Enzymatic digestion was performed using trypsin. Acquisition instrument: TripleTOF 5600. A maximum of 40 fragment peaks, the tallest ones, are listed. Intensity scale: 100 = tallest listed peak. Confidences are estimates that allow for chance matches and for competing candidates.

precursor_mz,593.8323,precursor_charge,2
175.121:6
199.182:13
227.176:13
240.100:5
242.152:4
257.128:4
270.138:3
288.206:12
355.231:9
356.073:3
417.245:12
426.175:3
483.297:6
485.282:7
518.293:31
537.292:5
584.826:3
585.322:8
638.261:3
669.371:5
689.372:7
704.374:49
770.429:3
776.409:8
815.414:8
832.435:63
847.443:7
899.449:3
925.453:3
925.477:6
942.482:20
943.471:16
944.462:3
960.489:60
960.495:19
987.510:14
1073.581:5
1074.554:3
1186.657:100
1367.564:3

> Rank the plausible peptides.
* LLQQWTEIR (confidence 0.99)

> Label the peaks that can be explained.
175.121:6 y1
199.182:13 a2
227.176:13 b2
240.100:5 ?
242.152:4 int. LQ
257.128:4 int. QQ
270.138:3 ?
288.206:12 y2
355.231:9 b3
356.073:3 ?
417.245:12 y3
426.175:3 ?
483.297:6 b4
485.282:7 ?
518.293:31 y4
537.292:5 y8 2+
584.826:3 parent-H2O 2+
585.322:8 parent-NH3 2+
638.261:3 ?
669.371:5 b5
689.372:7 ?
704.374:49 y5
770.429:3 b6
776.409:8 ?
815.414:8 y6-NH3
832.435:63 y6
847.443:7 ?
899.449:3 b7
925.453:3 ?
925.477:6 ?
942.482:20 y7-H2O
943.471:16 y7-NH3
944.462:3 y7-NH3 isotope
960.489:60 y7
960.495:19 ?
987.510:14 ?
1073.581:5 y8
1074.554:3 ?
1186.657:100 parent
1367.564:3 ?